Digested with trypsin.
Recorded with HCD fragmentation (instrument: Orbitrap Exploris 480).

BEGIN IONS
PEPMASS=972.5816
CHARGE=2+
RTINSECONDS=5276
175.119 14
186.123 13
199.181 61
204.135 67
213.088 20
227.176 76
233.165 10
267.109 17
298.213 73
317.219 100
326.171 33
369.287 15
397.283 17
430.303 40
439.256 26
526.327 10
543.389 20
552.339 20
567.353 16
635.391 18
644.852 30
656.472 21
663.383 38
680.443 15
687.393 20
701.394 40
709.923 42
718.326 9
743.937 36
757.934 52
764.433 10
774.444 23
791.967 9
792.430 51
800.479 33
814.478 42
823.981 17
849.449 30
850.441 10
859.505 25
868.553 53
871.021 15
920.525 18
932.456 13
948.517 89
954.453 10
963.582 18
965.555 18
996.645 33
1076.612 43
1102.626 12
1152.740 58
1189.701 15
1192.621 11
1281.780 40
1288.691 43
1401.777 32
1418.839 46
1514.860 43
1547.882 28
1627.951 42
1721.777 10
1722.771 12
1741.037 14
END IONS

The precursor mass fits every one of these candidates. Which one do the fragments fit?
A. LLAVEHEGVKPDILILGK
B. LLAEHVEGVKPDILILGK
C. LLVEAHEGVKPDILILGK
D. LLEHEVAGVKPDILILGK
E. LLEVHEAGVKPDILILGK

Answer: A (LLAVEHEGVKPDILILGK). Matched b and y ion counts: 34 for A, 28 for B, 29 for C, 24 for D and 24 for E.

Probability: 99%
Peak labels: y2-H2O = 186.123; a2 = 199.181; y2 = 204.135; int(PD) = 213.088; b2 = 227.176; int(EH) = 267.109; b3 = 298.213; y3 = 317.219; int(PDI) = 326.171; a4 = 369.287; b4 = 397.283; y4 = 430.303; int(PDIL) = 439.256; b5 = 526.327; y5 = 543.389; int(PDILI) = 552.339; a6 = 635.391; b12²⁺ = 644.852; y6 = 656.472; b6 = 663.383; b13²⁺ = 701.394; y13²⁺ = 709.923; b14²⁺ = 757.934; a7 = 764.433; y14²⁺ = 774.444; b7 = 792.430; b15²⁺ = 814.478; y15²⁺ = 823.981; b8 = 849.449; y16²⁺ = 859.505; y8 = 868.553; b16²⁺ = 871.021; a9 = 920.525; b9 = 948.517; prec-H2O²⁺ = 963.582; y9 = 996.645; b10 = 1076.612; y11 = 1152.740; y12 = 1281.780; b12 = 1288.691; b13 = 1401.777; y13 = 1418.839; b14 = 1514.860; y14 = 1547.882; b15 = 1627.951; b16 = 1741.037